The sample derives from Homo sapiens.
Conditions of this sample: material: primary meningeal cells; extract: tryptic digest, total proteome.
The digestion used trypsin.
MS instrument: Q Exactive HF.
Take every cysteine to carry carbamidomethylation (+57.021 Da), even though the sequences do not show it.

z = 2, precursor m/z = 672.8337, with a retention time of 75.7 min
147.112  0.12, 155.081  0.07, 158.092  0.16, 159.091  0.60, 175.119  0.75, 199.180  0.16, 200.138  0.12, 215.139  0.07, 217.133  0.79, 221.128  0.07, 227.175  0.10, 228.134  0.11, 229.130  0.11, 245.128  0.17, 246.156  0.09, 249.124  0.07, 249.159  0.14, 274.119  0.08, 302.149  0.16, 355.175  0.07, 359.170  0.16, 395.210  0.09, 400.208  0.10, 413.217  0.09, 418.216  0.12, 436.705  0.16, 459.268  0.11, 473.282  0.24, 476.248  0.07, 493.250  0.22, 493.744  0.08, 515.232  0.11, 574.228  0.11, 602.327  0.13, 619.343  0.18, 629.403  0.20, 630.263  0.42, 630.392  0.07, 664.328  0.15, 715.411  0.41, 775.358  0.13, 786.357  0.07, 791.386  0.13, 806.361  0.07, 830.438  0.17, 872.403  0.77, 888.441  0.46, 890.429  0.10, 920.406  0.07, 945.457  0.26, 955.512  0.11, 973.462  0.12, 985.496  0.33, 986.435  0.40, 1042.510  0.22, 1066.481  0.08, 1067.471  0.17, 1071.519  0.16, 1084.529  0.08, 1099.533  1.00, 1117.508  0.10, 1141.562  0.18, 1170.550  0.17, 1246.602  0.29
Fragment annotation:
m/z 175.12: y1
m/z 246.16: y2
m/z 473.28: y4
m/z 602.33: y5
m/z 715.41: y6
m/z 830.44: y7
m/z 945.46: y8
m/z 400.21: b3
m/z 515.23: b4
m/z 630.26: b5
m/z 872.40: b7
m/z 436.71: b7++
m/z 986.44: b8
m/z 1099.53: b9
m/z 1170.55: b10
m/z 158.09: y1-NH3
m/z 229.13: y2-NH3
m/z 1084.53: y9-NH3
m/z 1141.56: y10-NH3
m/z 1071.52: a9
m/z 664.33: prec-NH3++
m/z 200.14: internal NI-CO
m/z 228.13: internal NI
m/z 159.09: imm. W
Hits:
* WGRDDIENIAR - 0.99
Modified residues: none
Monoisotopic mass: 1343.6582 Da
Error: -4.0 ppm
Explained intensity: 53%
Cleavages seen: 8 of 10
Protein match: SWI/SNF-related matrix-associated actin-dependent regulator of chromatin subfamily A member 5 (SMARCA5, O60264)